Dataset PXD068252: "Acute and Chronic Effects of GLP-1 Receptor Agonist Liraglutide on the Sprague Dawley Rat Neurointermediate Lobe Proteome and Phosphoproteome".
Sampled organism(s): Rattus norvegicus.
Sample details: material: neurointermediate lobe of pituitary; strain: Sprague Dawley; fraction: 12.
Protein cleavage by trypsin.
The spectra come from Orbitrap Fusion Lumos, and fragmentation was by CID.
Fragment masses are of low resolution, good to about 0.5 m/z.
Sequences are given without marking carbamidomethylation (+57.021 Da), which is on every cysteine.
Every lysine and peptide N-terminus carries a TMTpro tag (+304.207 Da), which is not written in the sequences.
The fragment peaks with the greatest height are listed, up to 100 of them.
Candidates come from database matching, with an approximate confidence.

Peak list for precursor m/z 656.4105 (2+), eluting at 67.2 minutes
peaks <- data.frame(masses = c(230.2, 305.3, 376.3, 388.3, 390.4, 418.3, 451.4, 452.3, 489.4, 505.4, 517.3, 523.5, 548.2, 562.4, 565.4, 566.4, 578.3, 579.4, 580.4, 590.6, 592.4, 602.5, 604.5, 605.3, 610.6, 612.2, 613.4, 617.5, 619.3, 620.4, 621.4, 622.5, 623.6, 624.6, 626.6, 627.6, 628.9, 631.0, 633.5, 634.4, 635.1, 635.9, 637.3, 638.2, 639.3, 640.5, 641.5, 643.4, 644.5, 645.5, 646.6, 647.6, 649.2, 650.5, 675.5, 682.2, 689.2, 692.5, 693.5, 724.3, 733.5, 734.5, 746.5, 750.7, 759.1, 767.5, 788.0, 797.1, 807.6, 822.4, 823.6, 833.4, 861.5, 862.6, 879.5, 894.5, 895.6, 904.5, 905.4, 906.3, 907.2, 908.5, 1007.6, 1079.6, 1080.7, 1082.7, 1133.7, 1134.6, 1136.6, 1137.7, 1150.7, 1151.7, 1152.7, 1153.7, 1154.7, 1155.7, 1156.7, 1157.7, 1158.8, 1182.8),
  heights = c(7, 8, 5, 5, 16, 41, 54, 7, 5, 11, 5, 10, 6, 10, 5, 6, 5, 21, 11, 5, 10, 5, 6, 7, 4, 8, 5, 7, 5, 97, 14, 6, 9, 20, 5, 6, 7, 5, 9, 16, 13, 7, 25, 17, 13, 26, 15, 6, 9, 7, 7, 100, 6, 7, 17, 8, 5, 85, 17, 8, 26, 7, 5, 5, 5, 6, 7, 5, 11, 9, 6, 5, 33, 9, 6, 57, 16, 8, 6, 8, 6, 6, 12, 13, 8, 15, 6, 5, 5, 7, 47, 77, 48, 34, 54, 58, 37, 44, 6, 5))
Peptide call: IGSLEGK
Probability: 0.25
Other possibilities: SLGLADK (0.20); LSGLADK (0.10)
Interpreted peaks for the leading candidate: y(1) 451.4; y(3) 637.3; y(6) 894.5; b(1) 418.3; b(3) 562.4; b(4) 675.5; b(6) 861.5; y(3)-NH3 620.4; y(4)-NH3 733.5; a(1) 390.4; prec-H2O^2+ 647.6; y(1) 13C 452.3; y(3)-NH3 13C 621.4; y(4)-NH3 13C 734.5; b(6) 13C 862.6; y(6) 13C 895.6